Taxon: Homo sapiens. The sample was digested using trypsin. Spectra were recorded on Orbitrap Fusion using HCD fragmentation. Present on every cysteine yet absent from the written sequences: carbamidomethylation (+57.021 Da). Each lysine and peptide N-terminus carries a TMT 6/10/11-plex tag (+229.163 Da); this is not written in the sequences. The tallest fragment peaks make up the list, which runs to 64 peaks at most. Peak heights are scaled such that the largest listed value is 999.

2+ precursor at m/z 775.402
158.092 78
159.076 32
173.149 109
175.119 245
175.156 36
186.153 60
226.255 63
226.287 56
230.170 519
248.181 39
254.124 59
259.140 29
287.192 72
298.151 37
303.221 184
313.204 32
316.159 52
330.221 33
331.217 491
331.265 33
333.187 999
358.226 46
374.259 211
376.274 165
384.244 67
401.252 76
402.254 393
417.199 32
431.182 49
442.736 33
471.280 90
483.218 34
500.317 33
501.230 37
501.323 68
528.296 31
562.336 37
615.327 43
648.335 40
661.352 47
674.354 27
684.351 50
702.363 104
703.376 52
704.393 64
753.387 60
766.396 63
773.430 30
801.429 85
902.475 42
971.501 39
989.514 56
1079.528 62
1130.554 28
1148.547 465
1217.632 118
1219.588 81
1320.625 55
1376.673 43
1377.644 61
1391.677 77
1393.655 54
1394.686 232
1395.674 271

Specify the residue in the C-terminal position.
Arginine (R)

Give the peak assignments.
[(158.092, "y1-NH3"), (159.076, "int GT"), (175.119, "y1"), (230.170, "cleaved tag"), (259.140, "y2-NH3"), (303.221, "a1"), (316.159, "y3-NH3"), (331.217, "b1"), (333.187, "y3"), (374.259, "a2"), (384.244, "b2-H2O"), (402.254, "b2"), (417.199, "int TSLD"), (431.182, "y4-NH3"), (471.280, "b3"), (528.296, "b4"), (615.327, "b5"), (648.335, "y6"), (684.351, "b6-H2O"), (702.363, "b6"), (766.396, "precursor-H2O^2+"), (773.430, "a7"), (801.429, "b7"), (902.475, "b8"), (971.501, "b9-H2O"), (989.514, "b9"), (1079.528, "y11"), (1148.547, "y12"), (1219.588, "y13")]

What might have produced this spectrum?
TAS(-18.01)GSSVTSLDGTR, 90%

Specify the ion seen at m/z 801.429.
m/z 801.429 is identified as b7, representing the first 7 residues (TASGSSV), charge 1+.